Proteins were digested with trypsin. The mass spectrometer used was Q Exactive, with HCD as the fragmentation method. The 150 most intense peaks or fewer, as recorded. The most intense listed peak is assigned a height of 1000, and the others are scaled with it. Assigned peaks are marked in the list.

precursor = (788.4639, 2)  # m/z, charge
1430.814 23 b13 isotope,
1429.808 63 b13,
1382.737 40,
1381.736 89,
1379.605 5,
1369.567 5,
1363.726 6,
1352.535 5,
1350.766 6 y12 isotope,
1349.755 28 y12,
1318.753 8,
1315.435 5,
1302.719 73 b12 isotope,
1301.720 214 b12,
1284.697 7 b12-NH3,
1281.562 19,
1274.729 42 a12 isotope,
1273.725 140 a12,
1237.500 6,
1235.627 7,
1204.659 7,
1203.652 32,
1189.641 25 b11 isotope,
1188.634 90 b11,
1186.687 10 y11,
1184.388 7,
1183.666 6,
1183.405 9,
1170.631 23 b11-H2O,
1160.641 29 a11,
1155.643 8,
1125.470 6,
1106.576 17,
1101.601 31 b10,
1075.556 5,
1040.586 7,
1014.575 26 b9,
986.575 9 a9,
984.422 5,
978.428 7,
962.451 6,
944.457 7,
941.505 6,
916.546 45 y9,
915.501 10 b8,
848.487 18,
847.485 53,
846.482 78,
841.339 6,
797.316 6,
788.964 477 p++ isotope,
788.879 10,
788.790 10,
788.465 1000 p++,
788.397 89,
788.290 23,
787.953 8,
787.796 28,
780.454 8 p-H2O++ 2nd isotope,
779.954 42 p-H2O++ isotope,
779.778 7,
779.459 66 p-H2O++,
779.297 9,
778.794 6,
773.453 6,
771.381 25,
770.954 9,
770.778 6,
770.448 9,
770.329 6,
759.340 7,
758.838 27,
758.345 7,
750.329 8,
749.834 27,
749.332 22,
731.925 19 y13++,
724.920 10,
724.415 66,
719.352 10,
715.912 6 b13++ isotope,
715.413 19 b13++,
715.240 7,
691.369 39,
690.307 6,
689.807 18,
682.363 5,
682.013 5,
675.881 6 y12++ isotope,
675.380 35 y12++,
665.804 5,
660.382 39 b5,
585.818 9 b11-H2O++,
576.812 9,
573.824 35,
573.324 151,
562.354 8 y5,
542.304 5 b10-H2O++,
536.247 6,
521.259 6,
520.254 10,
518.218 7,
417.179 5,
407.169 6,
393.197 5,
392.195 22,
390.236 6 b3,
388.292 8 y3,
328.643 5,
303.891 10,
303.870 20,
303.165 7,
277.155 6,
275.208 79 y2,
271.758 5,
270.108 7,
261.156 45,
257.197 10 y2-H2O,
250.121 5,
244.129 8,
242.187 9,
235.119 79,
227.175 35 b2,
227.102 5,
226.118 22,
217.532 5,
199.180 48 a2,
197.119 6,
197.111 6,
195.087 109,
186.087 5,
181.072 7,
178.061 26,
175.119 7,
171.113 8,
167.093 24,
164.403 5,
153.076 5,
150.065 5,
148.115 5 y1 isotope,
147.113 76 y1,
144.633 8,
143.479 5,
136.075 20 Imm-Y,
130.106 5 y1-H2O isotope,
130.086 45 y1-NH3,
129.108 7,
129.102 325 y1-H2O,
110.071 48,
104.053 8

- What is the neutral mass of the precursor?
  Subtract 1.00728 from the m/z and multiply the result by 2: 1574.913 Da.

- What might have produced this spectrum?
  LLYNRPGTVSSLKK [99%]

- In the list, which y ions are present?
  y1, y2, y3, y5, y9, y11, y12 and y13.

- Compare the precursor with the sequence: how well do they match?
  Theoretical m/z 788.4645; mass error -0.7 ppm.

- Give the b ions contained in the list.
  b2, b3, b5, b8, b9, b10, b11, b12 and b13.